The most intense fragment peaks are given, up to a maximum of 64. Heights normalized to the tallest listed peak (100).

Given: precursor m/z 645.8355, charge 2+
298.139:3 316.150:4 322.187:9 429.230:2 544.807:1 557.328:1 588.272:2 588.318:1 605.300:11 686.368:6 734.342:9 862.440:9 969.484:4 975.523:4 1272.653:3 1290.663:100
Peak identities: y2 +FR at 322.19; y5 +PAD at 605.30; y6 +E at 734.34; y7 +K at 862.44; y8 +L at 975.52; y9^2 +L at 544.81; y10^2 +S at 588.32; b3 +DSL at 316.15; b4 +L at 429.23; b5 +K at 557.33; b6 +E at 686.37; b9 +PAD at 969.48; y5-NH3 at 588.27; b3-H2O at 298.14; parent at 1290.66
Candidate: DSLLKEPADFR (99%)
Formula: C57H91N15O19
Matched intensity: 98%
Protein: Putative substrate-binding protein of aliphatic sulfonate ABC transporter (Amuc_0409, B2UND5)
Protein positions: 136-146
Precursor neutral mass: 1289.656 Da

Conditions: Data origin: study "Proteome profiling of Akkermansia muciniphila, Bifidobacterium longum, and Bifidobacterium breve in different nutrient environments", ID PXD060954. Origin (species): Akkermansia muciniphila ATCC BAA-835. Recorded for this sample: strain: ATCC BAA-835; treatment: monoculture; medium: BHI base medium; material: cell pellet; time: 24 h. enzyme=trypsin. MS instrument: timsTOF Pro.